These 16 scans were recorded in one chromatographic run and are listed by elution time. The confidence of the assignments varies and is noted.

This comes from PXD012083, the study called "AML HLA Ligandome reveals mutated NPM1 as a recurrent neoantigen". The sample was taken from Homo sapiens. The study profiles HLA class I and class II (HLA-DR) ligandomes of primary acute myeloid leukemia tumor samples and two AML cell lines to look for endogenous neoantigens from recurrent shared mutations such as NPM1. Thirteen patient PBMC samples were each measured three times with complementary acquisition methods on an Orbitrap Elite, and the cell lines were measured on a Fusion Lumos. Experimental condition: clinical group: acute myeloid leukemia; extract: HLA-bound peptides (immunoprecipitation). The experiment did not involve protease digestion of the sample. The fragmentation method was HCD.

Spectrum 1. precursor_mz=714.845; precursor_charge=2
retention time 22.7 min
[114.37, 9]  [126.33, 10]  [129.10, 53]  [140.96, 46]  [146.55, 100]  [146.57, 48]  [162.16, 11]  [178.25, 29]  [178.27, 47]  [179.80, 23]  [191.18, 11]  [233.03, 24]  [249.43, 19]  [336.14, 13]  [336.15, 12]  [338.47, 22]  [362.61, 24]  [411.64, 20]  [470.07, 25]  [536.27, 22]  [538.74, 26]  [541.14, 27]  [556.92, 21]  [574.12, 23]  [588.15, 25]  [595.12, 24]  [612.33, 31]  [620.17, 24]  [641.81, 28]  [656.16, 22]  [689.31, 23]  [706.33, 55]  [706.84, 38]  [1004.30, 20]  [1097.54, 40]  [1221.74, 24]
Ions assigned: no assignments
Proposed sequence: unknown
Observed mass: 1427.675 Da

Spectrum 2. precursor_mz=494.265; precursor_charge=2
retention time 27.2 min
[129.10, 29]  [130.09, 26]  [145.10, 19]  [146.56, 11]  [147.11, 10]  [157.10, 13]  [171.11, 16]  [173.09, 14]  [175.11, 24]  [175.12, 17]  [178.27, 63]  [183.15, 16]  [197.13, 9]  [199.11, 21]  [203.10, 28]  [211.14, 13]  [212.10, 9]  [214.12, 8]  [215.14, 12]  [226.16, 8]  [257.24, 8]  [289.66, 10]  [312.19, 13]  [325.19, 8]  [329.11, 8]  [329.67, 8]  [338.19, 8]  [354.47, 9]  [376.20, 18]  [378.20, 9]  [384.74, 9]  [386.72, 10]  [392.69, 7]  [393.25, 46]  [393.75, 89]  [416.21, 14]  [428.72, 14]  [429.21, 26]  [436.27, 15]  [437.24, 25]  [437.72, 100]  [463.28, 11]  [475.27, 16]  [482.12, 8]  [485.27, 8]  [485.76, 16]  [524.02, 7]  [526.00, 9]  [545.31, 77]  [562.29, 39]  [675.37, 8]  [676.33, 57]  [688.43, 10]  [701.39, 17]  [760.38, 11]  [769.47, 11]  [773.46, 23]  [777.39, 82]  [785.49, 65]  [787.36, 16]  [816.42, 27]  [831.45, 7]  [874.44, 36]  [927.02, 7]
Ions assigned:
- 175.12: y1 +R
- 376.20: y3 +SN
- 475.27: y4 +V
- 562.29: y5 +S
- 676.33: y6 +N
- 777.39: y7 +T
- 874.44: y8 +P
- 437.72: y8++
- 211.14: b2 +LP
- 312.19: b3 +T
- 329.67: y6-H2O++
- 428.72: y8-H2O++
- 429.21: y8-NH3++
- 183.15: a2
Proposed sequence: LPTNSVSNR, probability 98%
Modified residues: none; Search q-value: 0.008; Observed mass: 986.515 Da; Residues the ladder does not order: S7-N8

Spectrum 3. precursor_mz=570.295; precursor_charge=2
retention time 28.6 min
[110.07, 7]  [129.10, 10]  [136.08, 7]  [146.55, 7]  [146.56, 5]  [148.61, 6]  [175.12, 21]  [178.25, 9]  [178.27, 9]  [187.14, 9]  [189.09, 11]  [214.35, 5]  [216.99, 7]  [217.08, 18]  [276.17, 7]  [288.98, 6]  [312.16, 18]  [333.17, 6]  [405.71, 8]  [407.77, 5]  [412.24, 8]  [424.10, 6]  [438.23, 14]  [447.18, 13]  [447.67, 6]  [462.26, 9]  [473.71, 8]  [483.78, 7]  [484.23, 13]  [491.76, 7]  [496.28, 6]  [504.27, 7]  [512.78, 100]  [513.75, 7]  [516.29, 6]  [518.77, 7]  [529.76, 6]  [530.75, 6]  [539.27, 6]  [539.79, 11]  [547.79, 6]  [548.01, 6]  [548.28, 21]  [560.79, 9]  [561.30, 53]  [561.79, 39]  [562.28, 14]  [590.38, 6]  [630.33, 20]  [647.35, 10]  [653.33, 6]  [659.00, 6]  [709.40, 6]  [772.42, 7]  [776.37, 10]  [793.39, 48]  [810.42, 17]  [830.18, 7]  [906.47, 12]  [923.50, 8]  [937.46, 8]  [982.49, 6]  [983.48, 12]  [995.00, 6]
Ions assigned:
- 175.12: y1 +R
- 276.17: y2 +T
- 647.35: y5 +NTR
- 810.42: y6 +Y
- 405.71: y6++
- 923.50: y7 +I
- 512.78: y8++ +T
- 217.08: b2 +DT
- 516.29: y4-NH3
- 630.33: y5-NH3
- 793.39: y6-NH3
- 906.47: y7-NH3
- 504.27: y8-NH3++
- 312.16: b3-H2O
- 189.09: a2
- 136.08: imm(Y)
Proposed sequence: DTIYNTRTR, probability 98%
Modified residues: none; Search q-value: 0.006; Observed mass: 1138.575 Da; Residues the ladder does not order: N5-R7

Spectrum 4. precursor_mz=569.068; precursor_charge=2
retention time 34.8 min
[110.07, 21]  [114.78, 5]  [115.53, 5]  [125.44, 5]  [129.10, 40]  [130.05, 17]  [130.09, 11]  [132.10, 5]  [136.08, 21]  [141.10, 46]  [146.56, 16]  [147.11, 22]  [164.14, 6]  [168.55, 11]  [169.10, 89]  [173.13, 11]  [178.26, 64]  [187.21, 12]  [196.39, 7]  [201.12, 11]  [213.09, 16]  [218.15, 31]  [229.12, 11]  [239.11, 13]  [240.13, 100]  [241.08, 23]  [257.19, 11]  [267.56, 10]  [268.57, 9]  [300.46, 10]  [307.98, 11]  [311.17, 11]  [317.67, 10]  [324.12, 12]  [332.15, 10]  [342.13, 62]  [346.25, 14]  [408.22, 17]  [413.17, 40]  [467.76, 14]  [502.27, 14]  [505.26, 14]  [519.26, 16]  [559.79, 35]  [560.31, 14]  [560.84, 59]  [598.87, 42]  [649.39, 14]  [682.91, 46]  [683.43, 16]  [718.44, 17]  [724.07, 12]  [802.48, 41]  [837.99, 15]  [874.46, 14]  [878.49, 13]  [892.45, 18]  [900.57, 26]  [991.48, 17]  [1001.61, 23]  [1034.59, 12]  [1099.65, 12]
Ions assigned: no assignments
Proposed sequence: not identified
Observed mass: 1136.121 Da

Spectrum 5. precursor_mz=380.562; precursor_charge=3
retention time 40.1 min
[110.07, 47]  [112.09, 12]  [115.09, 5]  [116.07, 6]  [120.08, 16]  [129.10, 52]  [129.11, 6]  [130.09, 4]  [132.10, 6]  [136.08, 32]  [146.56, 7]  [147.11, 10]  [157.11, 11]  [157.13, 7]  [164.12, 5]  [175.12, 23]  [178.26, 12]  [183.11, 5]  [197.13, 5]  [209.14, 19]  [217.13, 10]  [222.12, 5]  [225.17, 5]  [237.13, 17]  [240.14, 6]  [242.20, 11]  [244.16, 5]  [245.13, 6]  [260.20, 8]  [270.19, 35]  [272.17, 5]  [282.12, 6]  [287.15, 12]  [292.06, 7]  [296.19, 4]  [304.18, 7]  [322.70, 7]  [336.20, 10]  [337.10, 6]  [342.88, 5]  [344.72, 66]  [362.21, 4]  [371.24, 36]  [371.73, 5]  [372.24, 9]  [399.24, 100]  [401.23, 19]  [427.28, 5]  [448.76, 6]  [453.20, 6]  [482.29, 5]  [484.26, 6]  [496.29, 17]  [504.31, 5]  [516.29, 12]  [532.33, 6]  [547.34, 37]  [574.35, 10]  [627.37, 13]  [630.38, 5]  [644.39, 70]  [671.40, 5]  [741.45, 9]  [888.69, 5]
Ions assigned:
- 147.11: y1 +K
- 244.16: y2 +P
- 547.34: y4 +FR
- 644.39: y5 +P
- 322.70: y5++
- 741.45: y6 +P
- 270.19: b2 +RL
- 399.24: b3 +E
- 496.29: b4 +P
- 448.76: b7++ +PFR
- 129.10: y1-H2O
- 130.09: y1-NH3
- 240.14: b4-NH3++
- 129.11: a1
- 242.20: a2
- 371.24: a3
- 217.13: internal-PF-CO
- 245.13: internal-PF
- 304.18: internal-FR
- 401.23: internal-PFR
- 112.09: imm(R-NH3)
- 120.08: imm(F)
Proposed sequence: RLEPPFRPK, probability 95%
Modified residues: none; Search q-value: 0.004; Observed mass: 1138.664 Da; Residues the ladder does not order: R1-L2, F6-R7

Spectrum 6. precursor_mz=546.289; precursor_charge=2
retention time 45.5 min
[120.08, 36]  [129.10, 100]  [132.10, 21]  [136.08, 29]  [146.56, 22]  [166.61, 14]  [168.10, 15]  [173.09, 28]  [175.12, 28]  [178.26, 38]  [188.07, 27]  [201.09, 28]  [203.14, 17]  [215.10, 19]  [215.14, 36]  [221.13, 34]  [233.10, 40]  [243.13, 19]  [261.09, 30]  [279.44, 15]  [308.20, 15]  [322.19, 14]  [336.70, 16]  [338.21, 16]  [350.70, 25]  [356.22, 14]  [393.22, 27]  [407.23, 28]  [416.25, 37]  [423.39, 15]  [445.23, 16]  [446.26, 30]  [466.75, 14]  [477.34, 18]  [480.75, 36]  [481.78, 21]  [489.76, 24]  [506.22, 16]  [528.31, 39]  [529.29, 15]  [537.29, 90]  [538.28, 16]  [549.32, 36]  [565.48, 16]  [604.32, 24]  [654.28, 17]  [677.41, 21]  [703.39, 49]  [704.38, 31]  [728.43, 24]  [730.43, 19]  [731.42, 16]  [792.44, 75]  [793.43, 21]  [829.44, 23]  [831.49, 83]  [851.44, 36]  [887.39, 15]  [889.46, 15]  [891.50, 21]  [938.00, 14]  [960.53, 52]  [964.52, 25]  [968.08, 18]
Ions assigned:
- 132.10: y1 +L
- 203.14: y2 +A
- 604.32: y5 +RNM
- 703.39: y6 +V
- 831.49: y7 +K
- 416.25: y7++
- 960.53: y8 +E
- 261.09: b2 +ME
- 445.23: b7++
- 480.75: b8++ +A
- 233.10: a2
- 537.29: p-H2O++
Proposed sequence: MEKVRNMAL, probability 95%
Modified residues: none; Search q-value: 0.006; Observed mass: 1090.563 Da; Residues the ladder does not order: R5-M7

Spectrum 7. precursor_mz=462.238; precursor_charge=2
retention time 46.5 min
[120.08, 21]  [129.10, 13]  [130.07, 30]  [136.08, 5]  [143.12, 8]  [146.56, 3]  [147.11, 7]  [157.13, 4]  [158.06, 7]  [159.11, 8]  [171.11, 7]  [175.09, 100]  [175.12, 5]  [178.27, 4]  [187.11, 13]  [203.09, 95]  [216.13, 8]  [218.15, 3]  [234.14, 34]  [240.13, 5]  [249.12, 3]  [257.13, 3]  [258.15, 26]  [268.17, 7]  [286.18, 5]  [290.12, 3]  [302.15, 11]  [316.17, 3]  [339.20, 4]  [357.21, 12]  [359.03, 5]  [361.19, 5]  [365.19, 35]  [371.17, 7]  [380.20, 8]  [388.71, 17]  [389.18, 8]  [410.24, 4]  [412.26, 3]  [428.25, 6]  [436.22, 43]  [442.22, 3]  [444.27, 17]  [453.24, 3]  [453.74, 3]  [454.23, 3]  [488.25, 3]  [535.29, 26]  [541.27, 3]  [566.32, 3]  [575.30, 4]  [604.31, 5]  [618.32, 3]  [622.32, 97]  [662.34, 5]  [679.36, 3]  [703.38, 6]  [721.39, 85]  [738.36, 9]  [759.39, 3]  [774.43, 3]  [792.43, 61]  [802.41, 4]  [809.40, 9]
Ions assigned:
- 147.11: y1 +K
- 535.29: y4 +MEK
- 622.32: y5 +S
- 721.39: y6 +V
- 792.43: y7 +A
- 203.09: b2 +MA
- 302.15: b3 +V
- 129.10: y1-H2O
- 604.31: y5-H2O
- 703.38: y6-H2O
- 774.43: y7-H2O
- 371.17: b4-H2O
- 175.09: a2
- 143.12: internal-AV-CO
- 159.11: internal-VS-CO
- 171.11: internal-AV
- 187.11: internal-VS
- 240.13: internal-EK-H2O
- 258.15: internal-EK
Proposed sequence: MAVSMEKK, probability 95%
Modified residues: none; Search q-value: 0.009; Observed mass: 922.461 Da; Residues the ladder does not order: M5-K7

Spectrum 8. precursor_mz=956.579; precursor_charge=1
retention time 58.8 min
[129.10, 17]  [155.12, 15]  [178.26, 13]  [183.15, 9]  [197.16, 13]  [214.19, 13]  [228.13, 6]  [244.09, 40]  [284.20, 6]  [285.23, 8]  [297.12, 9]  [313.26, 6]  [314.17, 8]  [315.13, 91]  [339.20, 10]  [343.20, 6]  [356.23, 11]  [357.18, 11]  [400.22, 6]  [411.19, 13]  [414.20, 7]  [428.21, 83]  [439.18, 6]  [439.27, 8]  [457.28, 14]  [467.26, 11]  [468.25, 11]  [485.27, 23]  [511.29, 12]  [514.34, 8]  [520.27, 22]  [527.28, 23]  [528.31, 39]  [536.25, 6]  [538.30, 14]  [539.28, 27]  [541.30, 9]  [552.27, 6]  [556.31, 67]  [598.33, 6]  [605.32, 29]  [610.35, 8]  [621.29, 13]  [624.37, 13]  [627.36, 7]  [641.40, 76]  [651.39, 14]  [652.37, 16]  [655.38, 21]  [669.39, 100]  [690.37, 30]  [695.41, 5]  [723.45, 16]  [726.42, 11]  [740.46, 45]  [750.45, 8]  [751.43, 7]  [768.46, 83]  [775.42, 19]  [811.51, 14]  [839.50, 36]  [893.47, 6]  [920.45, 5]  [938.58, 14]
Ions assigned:
- 356.23: b3 +KIN
- 485.27: b4 +E
- 556.31: b5 +A
- 669.39: b6 +I
- 768.46: b7 +V
- 839.50: b8 +A
- 467.26: b4-H2O
- 468.25: b4-NH3
- 538.30: b5-H2O
- 539.28: b5-NH3
- 651.39: b6-H2O
- 652.37: b6-NH3
- 750.45: b7-H2O
- 751.43: b7-NH3
- 214.19: a2
- 457.28: a4
- 528.31: a5
- 641.40: a6
- 811.51: a8
- 284.20: internal-AIV
- 297.12: internal-NEA-H2O
- 314.17: internal-EAI
- 315.13: internal-NEA
- 357.18: internal-INE
- 428.21: internal-INEA
Proposed sequence: KINEAIVAV, probability 95%
Modified residues: none; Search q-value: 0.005; Observed mass: 955.572 Da; Residues the ladder does not order: K1-N3

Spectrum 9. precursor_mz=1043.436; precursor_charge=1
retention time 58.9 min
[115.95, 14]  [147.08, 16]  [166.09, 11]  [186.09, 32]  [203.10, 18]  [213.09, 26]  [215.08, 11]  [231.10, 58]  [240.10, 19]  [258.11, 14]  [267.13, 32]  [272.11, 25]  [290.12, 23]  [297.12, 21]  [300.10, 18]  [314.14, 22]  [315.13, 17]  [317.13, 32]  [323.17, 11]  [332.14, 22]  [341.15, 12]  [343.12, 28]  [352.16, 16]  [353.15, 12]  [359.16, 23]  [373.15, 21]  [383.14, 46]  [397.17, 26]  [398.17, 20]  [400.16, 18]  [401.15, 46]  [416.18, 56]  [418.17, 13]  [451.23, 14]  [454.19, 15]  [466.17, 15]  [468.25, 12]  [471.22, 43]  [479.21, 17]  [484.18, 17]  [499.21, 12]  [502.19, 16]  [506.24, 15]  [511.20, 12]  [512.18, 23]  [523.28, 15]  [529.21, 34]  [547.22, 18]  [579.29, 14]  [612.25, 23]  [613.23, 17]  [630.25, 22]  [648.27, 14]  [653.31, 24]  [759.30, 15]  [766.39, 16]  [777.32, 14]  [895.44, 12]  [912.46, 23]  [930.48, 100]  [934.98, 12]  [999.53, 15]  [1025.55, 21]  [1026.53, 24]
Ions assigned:
- 166.09: y1 +F
- 267.13: y2 +T
- 231.10: b2 +TE
- 359.16: b3 +Q
- 416.18: b4 +G
- 547.22: b5 +M
- 648.27: b6 +T
- 479.21: y4-H2O
- 398.17: b4-H2O
- 529.21: b5-H2O
- 630.25: b6-H2O
- 759.30: b7-H2O
- 203.10: a2
- 272.11: internal-GMT-H2O
- 290.12: internal-GMT
- 297.12: internal-EQG-H2O
- 314.14: internal-TET-H2O
- 315.13: internal-EQG
- 317.13: internal-QGM
- 332.14: internal-TET
Proposed sequence: TEQGMTETF, probability 98%
Modified residues: none; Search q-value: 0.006; Observed mass: 1042.429 Da; Residues the ladder does not order: T1-E2

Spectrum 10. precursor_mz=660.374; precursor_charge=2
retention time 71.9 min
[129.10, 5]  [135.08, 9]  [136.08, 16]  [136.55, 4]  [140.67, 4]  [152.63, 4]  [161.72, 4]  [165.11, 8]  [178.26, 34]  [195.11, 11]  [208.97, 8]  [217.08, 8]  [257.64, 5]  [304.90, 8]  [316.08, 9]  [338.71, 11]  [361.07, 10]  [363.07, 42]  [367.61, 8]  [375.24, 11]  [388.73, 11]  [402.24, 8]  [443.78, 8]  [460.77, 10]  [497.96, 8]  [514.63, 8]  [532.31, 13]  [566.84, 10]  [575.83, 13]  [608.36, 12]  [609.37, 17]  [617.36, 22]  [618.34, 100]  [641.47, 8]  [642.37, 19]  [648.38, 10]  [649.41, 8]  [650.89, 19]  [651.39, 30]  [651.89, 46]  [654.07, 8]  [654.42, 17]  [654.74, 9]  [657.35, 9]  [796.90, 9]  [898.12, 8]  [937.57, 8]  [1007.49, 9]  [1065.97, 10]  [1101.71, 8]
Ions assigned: no assignments
Proposed sequence: not identified
Observed mass: 1318.733 Da

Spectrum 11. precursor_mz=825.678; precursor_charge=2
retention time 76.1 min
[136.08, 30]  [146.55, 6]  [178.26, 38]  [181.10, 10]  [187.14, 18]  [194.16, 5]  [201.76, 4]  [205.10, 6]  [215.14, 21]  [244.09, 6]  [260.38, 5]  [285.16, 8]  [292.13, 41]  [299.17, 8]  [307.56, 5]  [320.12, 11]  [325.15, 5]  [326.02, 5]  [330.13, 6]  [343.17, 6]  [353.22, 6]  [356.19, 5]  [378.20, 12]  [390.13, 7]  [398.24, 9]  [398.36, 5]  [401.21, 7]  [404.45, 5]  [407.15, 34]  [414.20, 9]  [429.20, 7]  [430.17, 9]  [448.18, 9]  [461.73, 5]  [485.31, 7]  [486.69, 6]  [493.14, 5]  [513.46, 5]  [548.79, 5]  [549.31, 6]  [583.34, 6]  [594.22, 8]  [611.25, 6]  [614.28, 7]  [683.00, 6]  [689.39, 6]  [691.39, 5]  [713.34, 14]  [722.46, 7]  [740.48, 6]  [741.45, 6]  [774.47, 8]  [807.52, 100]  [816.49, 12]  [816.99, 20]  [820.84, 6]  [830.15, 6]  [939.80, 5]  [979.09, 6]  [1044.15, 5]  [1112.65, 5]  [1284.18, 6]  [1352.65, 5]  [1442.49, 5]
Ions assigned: no assignments
Proposed sequence: not identified
Observed mass: 1649.341 Da

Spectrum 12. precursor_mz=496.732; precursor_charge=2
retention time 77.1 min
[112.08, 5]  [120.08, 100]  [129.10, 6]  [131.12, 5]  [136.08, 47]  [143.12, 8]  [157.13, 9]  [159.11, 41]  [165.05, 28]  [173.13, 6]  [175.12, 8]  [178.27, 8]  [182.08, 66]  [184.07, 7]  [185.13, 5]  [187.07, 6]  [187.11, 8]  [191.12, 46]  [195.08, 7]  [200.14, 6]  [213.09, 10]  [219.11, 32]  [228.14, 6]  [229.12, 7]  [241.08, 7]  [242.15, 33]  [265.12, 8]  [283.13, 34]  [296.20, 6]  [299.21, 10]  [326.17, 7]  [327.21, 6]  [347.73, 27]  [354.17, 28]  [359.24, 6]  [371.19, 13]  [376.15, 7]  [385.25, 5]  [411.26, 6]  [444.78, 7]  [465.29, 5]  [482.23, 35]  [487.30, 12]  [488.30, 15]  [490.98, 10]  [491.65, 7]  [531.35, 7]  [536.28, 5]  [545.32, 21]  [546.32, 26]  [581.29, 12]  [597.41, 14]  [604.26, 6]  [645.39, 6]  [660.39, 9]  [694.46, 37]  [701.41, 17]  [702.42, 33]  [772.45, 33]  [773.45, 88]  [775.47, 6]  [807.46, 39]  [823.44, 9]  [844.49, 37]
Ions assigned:
- 182.08: y1 +Y
- 283.13: y2 +T
- 241.08: b2 +[Gln->pyro-Glu]-QE
- 354.17: b3 +L
- 482.23: b4 +Q
- 581.29: b5 +V
- 265.12: y2-H2O
- 213.09: a2
- 326.17: a3
- 371.19: internal-ELQ
- 136.08: imm(Y)
Proposed sequence: [Gln->pyro-Glu]-QELQVETY, probability 95%
Modified residues: cyclisation to pyroglutamate on the N-terminus; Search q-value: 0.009; Observed mass: 991.449 Da; Residues the ladder does not order: Q1-E2
Another precursor seems to contribute: FAAGVWLAR (2+), giving y1 175.12, b2 219.11, y3 359.24, y4 545.32, y6 701.41, y7 772.45

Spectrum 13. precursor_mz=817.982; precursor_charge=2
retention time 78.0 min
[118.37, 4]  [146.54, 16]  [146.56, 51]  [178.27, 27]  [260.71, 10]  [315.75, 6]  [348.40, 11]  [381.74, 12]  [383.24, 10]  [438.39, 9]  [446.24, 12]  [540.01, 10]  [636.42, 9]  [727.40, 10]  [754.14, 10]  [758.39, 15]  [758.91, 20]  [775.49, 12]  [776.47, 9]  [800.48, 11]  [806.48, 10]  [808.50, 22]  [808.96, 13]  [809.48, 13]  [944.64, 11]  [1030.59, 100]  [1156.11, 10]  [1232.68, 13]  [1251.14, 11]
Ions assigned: no assignments
Proposed sequence: unknown
Observed mass: 1633.949 Da

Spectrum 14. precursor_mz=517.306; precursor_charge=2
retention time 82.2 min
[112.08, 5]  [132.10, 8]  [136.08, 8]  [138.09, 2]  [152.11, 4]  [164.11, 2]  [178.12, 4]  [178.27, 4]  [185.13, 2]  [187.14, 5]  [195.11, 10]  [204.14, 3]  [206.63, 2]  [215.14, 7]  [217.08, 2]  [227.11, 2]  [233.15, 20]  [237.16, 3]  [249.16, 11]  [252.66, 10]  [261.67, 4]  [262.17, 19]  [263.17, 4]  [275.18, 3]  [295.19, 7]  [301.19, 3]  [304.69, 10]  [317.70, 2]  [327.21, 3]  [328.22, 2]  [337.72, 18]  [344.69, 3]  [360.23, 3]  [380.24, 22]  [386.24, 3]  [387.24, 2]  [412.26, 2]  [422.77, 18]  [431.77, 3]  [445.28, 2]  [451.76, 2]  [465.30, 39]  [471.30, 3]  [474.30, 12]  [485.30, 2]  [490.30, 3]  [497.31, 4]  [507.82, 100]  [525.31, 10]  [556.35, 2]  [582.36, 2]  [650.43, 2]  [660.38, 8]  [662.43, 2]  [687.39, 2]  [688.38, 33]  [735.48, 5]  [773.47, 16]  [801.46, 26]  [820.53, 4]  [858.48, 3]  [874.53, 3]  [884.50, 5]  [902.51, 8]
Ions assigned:
- 132.10: y1 +I
- 233.15: y2 +T
- 525.31: b5
- 688.38: b6 +Y
- 344.69: b6++
- 801.46: b7 +L
- 902.51: b8 +T
- 451.76: b8++
- 215.14: y2-H2O
- 328.22: y3-H2O
- 227.11: b2-NH3
- 884.50: b8-H2O
- 660.38: a6
- 773.47: a7
- 136.08: imm(Y)
Proposed sequence: SRLPAYLTI, probability 80%
Observed mass: 1032.597 Da

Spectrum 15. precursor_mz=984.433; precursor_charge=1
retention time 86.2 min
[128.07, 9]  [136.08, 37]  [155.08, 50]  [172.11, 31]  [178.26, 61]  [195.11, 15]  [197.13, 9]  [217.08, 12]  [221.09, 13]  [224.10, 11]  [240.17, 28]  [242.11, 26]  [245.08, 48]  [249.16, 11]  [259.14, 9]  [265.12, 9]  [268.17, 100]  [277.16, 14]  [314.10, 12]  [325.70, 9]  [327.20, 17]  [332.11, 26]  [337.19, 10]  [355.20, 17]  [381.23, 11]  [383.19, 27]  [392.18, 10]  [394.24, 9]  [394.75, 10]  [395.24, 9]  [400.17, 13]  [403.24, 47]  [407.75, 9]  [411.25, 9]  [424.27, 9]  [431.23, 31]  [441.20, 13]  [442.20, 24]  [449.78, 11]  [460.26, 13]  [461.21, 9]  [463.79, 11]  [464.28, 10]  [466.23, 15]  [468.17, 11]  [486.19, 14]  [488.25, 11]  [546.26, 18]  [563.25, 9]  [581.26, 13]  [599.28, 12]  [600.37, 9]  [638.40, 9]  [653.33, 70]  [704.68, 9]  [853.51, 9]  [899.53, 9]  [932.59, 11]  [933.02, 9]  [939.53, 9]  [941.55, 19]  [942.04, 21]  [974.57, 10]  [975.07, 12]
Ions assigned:
- 653.33: y6
- 245.08: b2 +DE
- 332.11: b3 +S
- 486.19: b5 +PG
- 599.28: b6 +L
- 468.17: b5-H2O
- 581.26: b6-H2O
- 217.08: a2
- 224.10: internal-SPG-H2O
- 242.11: internal-SPG
- 268.17: internal-PGL
- 355.20: internal-SPGL
- 431.23: internal-PGLY
- 488.25: internal-PGLYG
- 136.08: imm(Y)
Proposed sequence: DESPGLYGF, probability 90%
Modified residues: none; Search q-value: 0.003; Observed mass: 983.426 Da; Residues the ladder does not order: D1-E2, P4-G5, Y7-F9

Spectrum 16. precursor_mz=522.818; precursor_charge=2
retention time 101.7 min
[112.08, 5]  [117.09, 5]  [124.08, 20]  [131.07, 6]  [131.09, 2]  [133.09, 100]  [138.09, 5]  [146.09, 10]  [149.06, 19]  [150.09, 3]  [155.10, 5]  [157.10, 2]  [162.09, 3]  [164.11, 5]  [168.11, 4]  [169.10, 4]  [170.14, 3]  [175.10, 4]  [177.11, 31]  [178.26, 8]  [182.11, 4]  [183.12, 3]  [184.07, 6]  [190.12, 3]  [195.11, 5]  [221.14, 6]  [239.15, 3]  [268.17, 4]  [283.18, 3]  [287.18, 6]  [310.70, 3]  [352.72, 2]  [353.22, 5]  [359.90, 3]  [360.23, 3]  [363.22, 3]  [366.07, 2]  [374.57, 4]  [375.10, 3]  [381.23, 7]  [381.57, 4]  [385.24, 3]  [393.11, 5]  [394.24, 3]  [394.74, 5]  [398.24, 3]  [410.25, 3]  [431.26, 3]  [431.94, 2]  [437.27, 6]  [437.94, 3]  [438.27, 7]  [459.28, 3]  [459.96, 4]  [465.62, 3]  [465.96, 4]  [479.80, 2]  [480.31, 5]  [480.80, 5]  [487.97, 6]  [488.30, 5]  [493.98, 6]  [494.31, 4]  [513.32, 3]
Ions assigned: no assignments
Proposed sequence: unassigned
Observed mass: 1043.621 Da